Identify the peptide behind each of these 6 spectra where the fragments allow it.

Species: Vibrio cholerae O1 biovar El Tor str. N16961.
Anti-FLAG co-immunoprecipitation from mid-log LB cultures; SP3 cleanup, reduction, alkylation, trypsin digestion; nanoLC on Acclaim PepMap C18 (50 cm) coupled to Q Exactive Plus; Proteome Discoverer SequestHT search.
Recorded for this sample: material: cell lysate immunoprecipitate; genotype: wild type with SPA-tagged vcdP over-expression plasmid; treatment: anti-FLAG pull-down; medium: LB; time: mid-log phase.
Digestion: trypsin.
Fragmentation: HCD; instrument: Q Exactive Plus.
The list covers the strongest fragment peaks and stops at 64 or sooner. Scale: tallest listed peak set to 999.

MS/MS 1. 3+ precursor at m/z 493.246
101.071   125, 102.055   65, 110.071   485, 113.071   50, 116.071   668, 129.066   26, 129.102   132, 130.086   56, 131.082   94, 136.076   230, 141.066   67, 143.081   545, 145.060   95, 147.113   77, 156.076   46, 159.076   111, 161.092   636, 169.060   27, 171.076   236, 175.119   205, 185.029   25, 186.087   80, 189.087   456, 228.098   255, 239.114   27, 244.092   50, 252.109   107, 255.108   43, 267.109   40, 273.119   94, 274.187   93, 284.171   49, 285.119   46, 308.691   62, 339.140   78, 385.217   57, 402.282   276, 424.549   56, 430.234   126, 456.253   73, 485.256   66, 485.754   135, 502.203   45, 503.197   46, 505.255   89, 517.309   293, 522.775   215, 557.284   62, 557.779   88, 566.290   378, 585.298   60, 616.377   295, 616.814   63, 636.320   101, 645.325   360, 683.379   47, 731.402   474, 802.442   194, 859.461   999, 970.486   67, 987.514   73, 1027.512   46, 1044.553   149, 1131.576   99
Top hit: STGTSGQGADVDKVR, probability 0.99
PTMs: none | Taxon: Vibrio cholerae | Stretches of unproven order: S1-T2
Peak identities:
101.071   125 <Q immonium>, 102.055   65 <unknown>, 110.071   485 <unknown>, 113.071   50 <unknown>, 116.071   668 <unknown>, 129.066   26 <internal GA>, 129.102   132 <unknown>, 130.086   56 <unknown>, 131.082   94 <internal TG-CO>, 136.076   230 <unknown>, 141.066   67 <internal TG-H2O>, 143.081   545 <unknown>, 145.060   95 <internal SG>, 147.113   77 <unknown>, 156.076   46 <unknown>, 159.076   111 <internal TG>, 161.092   636 <a2+>, 169.060   27 <unknown>, 171.076   236 <b2-H2O+>, 175.119   205 <y1+>, 185.029   25 <unknown>, 186.087   80 <internal GQ>, 189.087   456 <b2+>, 228.098   255 <b3-H2O+>, 239.114   27 <unknown>, 244.092   50 <internal GAD>, 252.109   107 <unknown>, 255.108   43 <internal SGQ-H2O>, 267.109   40 <unknown>, 273.119   94 <internal SGQ>, 274.187   93 <y2+>, 284.171   49 <unknown>, 285.119   46 <unknown>, 308.691   62 <y5++>, 339.140   78 <unknown>, 385.217   57 <unknown>, 402.282   276 <y3+>, 424.549   56 <unknown>, 430.234   126 <y8++>, 456.253   73 <unknown>, 485.256   66 <y9-H2O++>, 485.754   135 <y9-NH3++>, 502.203   45 <unknown>, 503.197   46 <unknown>, 505.255   89 <unknown>, 517.309   293 <y4+>, 522.775   215 <y10++>, 557.284   62 <y11-H2O++>, 557.779   88 <y11-NH3++>, 566.290   378 <y11++>, 585.298   60 <unknown>, 616.377   295 <y5+>, 616.814   63 <y12++>, 636.320   101 <y13-H2O++>, 645.325   360 <y13++>, 683.379   47 <unknown>, 731.402   474 <y6+>, 802.442   194 <y7+>, 859.461   999 <y8+>, 970.486   67 <y9-NH3+>, 987.514   73 <y9+>, 1027.512   46 <y10-NH3+>, 1044.553   149 <unknown>, 1131.576   99 <y11+>

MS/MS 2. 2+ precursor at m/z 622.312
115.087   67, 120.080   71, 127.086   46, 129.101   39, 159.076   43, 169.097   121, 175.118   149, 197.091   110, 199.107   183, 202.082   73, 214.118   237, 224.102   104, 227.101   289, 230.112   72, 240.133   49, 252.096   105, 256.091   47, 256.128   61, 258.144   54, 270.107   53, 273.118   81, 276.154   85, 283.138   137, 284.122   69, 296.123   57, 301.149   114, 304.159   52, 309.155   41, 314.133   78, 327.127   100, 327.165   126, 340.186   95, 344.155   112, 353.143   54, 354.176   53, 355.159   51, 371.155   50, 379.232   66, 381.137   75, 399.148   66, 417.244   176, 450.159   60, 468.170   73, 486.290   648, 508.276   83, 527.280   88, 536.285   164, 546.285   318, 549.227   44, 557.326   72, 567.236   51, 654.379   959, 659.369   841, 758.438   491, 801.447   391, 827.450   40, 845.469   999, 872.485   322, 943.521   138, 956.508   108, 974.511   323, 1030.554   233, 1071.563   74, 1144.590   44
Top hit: N(deam)GPESVIELER, probability 0.99
PTMs: deamidation on N1 | Taxon: Vibrio cholerae | Stretches of unproven order: N1-G2
Peak identities:
115.087   67 <unknown>, 120.080   71 <unknown>, 127.086   46 <unknown>, 129.101   39 <unknown>, 159.076   43 <unknown>, 169.097   121 <unknown>, 175.118   149 <y1+>, 197.091   110 <unknown>, 199.107   183 <internal PE-CO>, 202.082   73 <unknown>, 214.118   237 <unknown>, 224.102   104 <unknown>, 227.101   289 <internal PE>, 230.112   72 <unknown>, 240.133   49 <unknown>, 252.096   105 <b3-H2O+>, 256.091   47 <unknown>, 256.128   61 <unknown>, 258.144   54 <unknown>, 270.107   53 <b3+>, 273.118   81 <unknown>, 276.154   85 <unknown>, 283.138   137 <unknown>, 284.122   69 <internal GPE>, 296.123   57 <internal PES-H2O>, 301.149   114 <unknown>, 304.159   52 <y2+>, 309.155   41 <unknown>, 314.133   78 <internal PES>, 327.127   100 <unknown>, 327.165   126 <unknown>, 340.186   95 <unknown>, 344.155   112 <unknown>, 353.143   54 <unknown>, 354.176   53 <unknown>, 355.159   51 <unknown>, 371.155   50 <a4+>, 379.232   66 <unknown>, 381.137   75 <b4-H2O+>, 399.148   66 <b4+>, 417.244   176 <y3+>, 450.159   60 <unknown>, 468.170   73 <b5-H2O+>, 486.290   648 <unknown>, 508.276   83 <unknown>, 527.280   88 <y9-H2O++>, 536.285   164 <y9++>, 546.285   318 <y4+>, 549.227   44 <unknown>, 557.326   72 <unknown>, 567.236   51 <b6-H2O+>, 654.379   959 <unknown>, 659.369   841 <y5+>, 758.438   491 <y6+>, 801.447   391 <unknown>, 827.450   40 <y7-H2O+>, 845.469   999 <y7+>, 872.485   322 <unknown>, 943.521   138 <unknown>, 956.508   108 <y8-H2O+>, 974.511   323 <y8+>, 1030.554   233 <unknown>, 1071.563   74 <y9+>, 1144.590   44 <unknown>

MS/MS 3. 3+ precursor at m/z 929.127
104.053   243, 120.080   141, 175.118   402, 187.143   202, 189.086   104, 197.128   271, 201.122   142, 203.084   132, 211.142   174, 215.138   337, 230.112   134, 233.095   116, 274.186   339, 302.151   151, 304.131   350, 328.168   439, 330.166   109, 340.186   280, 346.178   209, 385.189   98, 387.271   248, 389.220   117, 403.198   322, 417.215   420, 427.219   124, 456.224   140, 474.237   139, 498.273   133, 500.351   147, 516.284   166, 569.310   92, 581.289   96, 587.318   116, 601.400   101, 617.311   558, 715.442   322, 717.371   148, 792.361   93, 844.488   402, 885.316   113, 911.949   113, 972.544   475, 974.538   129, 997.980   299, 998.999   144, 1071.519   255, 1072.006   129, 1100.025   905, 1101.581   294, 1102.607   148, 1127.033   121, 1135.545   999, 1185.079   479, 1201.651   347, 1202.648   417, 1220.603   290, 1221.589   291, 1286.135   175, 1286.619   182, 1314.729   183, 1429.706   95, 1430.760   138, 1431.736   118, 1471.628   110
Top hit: ITMAVAGFGDEEIDITQQENTLIVR and a sodium ion in place of a proton (+21.982 Da), position not fixed by the fragments, probability 0.90
Taxon: Vibrio cholerae
Peak identities:
104.053   243 <M immonium>, 120.080   141 <F immonium>, 175.118   402 <y1+>, 187.143   202 <a2+>, 189.086   104 <unknown>, 197.128   271 <b2-H2O+>, 201.122   142 <unknown>, 203.084   132 <internal MA>, 211.142   174 <unknown>, 215.138   337 <b2+>, 230.112   134 <internal TQ>, 233.095   116 <internal TM>, 274.186   339 <y2+>, 302.151   151 <internal MAV>, 304.131   350 <internal TMA>, 328.168   439 <b3-H2O+>, 330.166   109 <internal DIT>, 340.186   280 <unknown>, 346.178   209 <b3+>, 385.189   98 <unknown>, 387.271   248 <y3+>, 389.220   117 <a4+>, 403.198   322 <internal TMAV>, 417.215   420 <b4+>, 427.219   124 <unknown>, 456.224   140 <unknown>, 474.237   139 <unknown>, 498.273   133 <b5-H2O+>, 500.351   147 <y4+>, 516.284   166 <b5+>, 569.310   92 <b6-H2O+>, 581.289   96 <unknown>, 587.318   116 <b6+>, 601.400   101 <y5+>, 617.311   558 <unknown>, 715.442   322 <y6+>, 717.371   148 <unknown>, 792.361   93 <unknown>, 844.488   402 <y7+>, 885.316   113 <unknown>, 911.949   113 <y15++>, 972.544   475 <y8+>, 974.538   129 <unknown>, 997.980   299 <y17++>, 998.999   144 <unknown>, 1071.519   255 <y18++>, 1072.006   129 <unknown>, 1100.025   905 <y19++>, 1101.581   294 <unknown>, 1102.607   148 <unknown>, 1127.033   121 <y20-NH3++>, 1135.545   999 <y20++>, 1185.079   479 <y21++>, 1201.651   347 <y10+>, 1202.648   417 <y10+ M+1>, 1220.603   290 <y22++>, 1221.589   291 <unknown>, 1286.135   175 <unknown>, 1286.619   182 <unknown>, 1314.729   183 <y11+>, 1429.706   95 <unknown>, 1430.760   138 <unknown>, 1431.736   118 <unknown>, 1471.628   110 <b14+>

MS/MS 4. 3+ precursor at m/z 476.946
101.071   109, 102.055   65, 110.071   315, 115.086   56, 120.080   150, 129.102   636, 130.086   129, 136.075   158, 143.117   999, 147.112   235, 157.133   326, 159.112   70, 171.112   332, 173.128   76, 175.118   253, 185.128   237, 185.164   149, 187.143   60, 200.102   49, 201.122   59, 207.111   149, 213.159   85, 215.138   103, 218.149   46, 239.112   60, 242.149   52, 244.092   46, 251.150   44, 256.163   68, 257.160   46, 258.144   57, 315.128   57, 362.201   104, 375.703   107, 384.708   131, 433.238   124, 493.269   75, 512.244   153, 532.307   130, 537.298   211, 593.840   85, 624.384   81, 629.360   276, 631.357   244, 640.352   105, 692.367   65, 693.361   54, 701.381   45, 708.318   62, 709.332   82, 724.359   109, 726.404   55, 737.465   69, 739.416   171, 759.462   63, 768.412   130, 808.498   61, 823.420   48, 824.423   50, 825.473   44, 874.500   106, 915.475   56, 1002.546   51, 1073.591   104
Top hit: AVALAQDKVVASQK picked at isotope +1, probability 0.99
PTMs: none | Taxon: Vibrio cholerae | Stretches of unproven order: A1-V2, K8-V9, S12-Q13
Peak identities:
101.071   109 <Q immonium>, 102.055   65 <unknown>, 110.071   315 <unknown>, 115.086   56 <unknown>, 120.080   150 <unknown>, 129.102   636 <y1-H2O+>, 130.086   129 <y1-NH3+>, 136.075   158 <unknown>, 143.117   999 <a2+>, 147.112   235 <y1+>, 157.133   326 <unknown>, 159.112   70 <unknown>, 171.112   332 <b2+>, 173.128   76 <unknown>, 175.118   253 <unknown>, 185.128   237 <unknown>, 185.164   149 <unknown>, 187.143   60 <unknown>, 200.102   49 <unknown>, 201.122   59 <unknown>, 207.111   149 <unknown>, 213.159   85 <unknown>, 215.138   103 <unknown>, 218.149   46 <unknown>, 239.112   60 <unknown>, 242.149   52 <b3+>, 244.092   46 <unknown>, 251.150   44 <unknown>, 256.163   68 <internal ALA>, 257.160   46 <y2-H2O+>, 258.144   57 <y2-NH3+>, 315.128   57 <internal AQD>, 362.201   104 <y3+>, 375.703   107 <unknown>, 384.708   131 <unknown>, 433.238   124 <y4+>, 493.269   75 <y9-NH3++>, 512.244   153 <unknown>, 532.307   130 <y5+>, 537.298   211 <y10++>, 593.840   85 <y11++>, 624.384   81 <unknown>, 629.360   276 <y12++>, 631.357   244 <unknown>, 640.352   105 <unknown>, 692.367   65 <unknown>, 693.361   54 <unknown>, 701.381   45 <unknown>, 708.318   62 <unknown>, 709.332   82 <unknown>, 724.359   109 <unknown>, 726.404   55 <unknown>, 737.465   69 <unknown>, 739.416   171 <unknown>, 759.462   63 <y7+>, 768.412   130 <unknown>, 808.498   61 <unknown>, 823.420   48 <unknown>, 824.423   50 <unknown>, 825.473   44 <unknown>, 874.500   106 <y8+>, 915.475   56 <unknown>, 1002.546   51 <y9+>, 1073.591   104 <y10+>

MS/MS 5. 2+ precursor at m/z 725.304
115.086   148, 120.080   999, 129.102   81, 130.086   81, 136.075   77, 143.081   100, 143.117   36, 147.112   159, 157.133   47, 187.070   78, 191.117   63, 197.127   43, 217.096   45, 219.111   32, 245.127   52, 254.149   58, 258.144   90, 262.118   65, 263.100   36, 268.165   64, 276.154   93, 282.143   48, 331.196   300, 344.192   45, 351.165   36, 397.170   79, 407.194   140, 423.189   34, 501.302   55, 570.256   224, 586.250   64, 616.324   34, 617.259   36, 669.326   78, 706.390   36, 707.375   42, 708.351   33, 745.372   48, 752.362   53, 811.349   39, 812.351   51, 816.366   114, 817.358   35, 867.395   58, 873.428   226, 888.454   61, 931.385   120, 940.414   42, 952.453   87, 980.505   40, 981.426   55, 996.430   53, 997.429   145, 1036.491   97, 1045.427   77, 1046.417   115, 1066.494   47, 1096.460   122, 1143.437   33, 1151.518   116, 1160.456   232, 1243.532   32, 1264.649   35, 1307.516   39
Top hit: AAFN(deam)NDM(ox)VYMEK, probability 0.55 / AAFNN(deam)DM(ox)VYMEK, probability 0.45
Same sequence; the site is what is uncertain.
Taxon: Vibrio cholerae
Peak identities (first sequence):
115.086   148 <a2+>, 120.080   999 <F immonium>, 129.102   81 <y1-H2O+>, 130.086   81 <y1-NH3+>, 136.075   77 <Y immonium>, 143.081   100 <b2+>, 143.117   36 <unknown>, 147.112   159 <y1+>, 157.133   47 <unknown>, 187.070   78 <unknown>, 191.117   63 <internal AF-CO>, 197.127   43 <unknown>, 217.096   45 <unknown>, 219.111   32 <internal AF>, 245.127   52 <unknown>, 254.149   58 <unknown>, 258.144   90 <y2-H2O+>, 262.118   65 <unknown>, 263.100   36 <internal FN(deam)>, 268.165   64 <unknown>, 276.154   93 <y2+>, 282.143   48 <unknown>, 331.196   300 <unknown>, 344.192   45 <unknown>, 351.165   36 <unknown>, 397.170   79 <unknown>, 407.194   140 <y3+>, 423.189   34 <unknown>, 501.302   55 <unknown>, 570.256   224 <y4+>, 586.250   64 <unknown>, 616.324   34 <unknown>, 617.259   36 <unknown>, 669.326   78 <y5+>, 706.390   36 <unknown>, 707.375   42 <unknown>, 708.351   33 <unknown>, 745.372   48 <unknown>, 752.362   53 <y6-CH4SO+>, 811.349   39 <unknown>, 812.351   51 <unknown>, 816.366   114 <y6+>, 817.358   35 <unknown>, 867.395   58 <unknown>, 873.428   226 <unknown>, 888.454   61 <unknown>, 931.385   120 <y7+>, 940.414   42 <unknown>, 952.453   87 <unknown>, 980.505   40 <unknown>, 981.426   55 <y8-CH4SO+>, 996.430   53 <unknown>, 997.429   145 <unknown>, 1036.491   97 <unknown>, 1045.427   77 <y8+>, 1046.417   115 <unknown>, 1066.494   47 <unknown>, 1096.460   122 <y9-CH4SO+>, 1143.437   33 <y9-NH3+>, 1151.518   116 <unknown>, 1160.456   232 <y9+>, 1243.532   32 <y10-CH4SO+>, 1264.649   35 <unknown>, 1307.516   39 <y10+>

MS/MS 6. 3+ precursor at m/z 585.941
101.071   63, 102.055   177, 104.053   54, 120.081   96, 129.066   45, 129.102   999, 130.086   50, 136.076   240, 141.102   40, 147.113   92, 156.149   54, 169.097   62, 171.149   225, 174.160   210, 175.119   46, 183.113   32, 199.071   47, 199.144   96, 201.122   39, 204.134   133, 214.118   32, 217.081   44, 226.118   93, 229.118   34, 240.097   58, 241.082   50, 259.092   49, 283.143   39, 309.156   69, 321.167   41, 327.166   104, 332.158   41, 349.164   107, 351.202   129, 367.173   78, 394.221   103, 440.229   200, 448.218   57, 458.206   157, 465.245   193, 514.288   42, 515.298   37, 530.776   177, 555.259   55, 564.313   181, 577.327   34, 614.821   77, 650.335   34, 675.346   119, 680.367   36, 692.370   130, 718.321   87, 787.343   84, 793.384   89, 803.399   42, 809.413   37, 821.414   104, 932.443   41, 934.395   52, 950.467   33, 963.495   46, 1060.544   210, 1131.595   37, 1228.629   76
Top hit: MPQTPYSEEQVNFGK picked at isotope +1, probability 0.99
PTMs: none | Taxon: Vibrio cholerae | Stretches of unproven order: M1-T4, S7-E8
Peak identities:
101.071   63 <Q immonium>, 102.055   177 <E immonium>, 104.053   54 <M immonium>, 120.081   96 <F immonium>, 129.066   45 <unknown>, 129.102   999 <y1-H2O+>, 130.086   50 <y1-NH3+>, 136.076   240 <Y immonium>, 141.102   40 <unknown>, 147.113   92 <y1+>, 156.149   54 <unknown>, 169.097   62 <unknown>, 171.149   225 <unknown>, 174.160   210 <unknown>, 175.119   46 <unknown>, 183.113   32 <unknown>, 199.071   47 <unknown>, 199.144   96 <unknown>, 201.122   39 <unknown>, 204.134   133 <y2+>, 214.118   32 <unknown>, 217.081   44 <unknown>, 226.118   93 <unknown>, 229.118   34 <unknown>, 240.097   58 <unknown>, 241.082   50 <unknown>, 259.092   49 <unknown>, 283.143   39 <unknown>, 309.156   69 <internal PQT-H2O>, 321.167   41 <unknown>, 327.166   104 <internal PQT>, 332.158   41 <unknown>, 349.164   107 <unknown>, 351.202   129 <y3+>, 367.173   78 <unknown>, 394.221   103 <unknown>, 440.229   200 <unknown>, 448.218   57 <y4-NH3+>, 458.206   157 <b4+>, 465.245   193 <y4+>, 514.288   42 <unknown>, 515.298   37 <unknown>, 530.776   177 <unknown>, 555.259   55 <b5+>, 564.313   181 <y5+>, 577.327   34 <unknown>, 614.821   77 <unknown>, 650.335   34 <unknown>, 675.346   119 <y6-NH3+>, 680.367   36 <unknown>, 692.370   130 <y6+>, 718.321   87 <b6+>, 787.343   84 <b7-H2O+>, 793.384   89 <unknown>, 803.399   42 <y7-H2O+>, 809.413   37 <unknown>, 821.414   104 <y7+>, 932.443   41 <y8-H2O+>, 934.395   52 <b8+>, 950.467   33 <unknown>, 963.495   46 <unknown>, 1060.544   210 <unknown>, 1131.595   37 <unknown>, 1228.629   76 <unknown>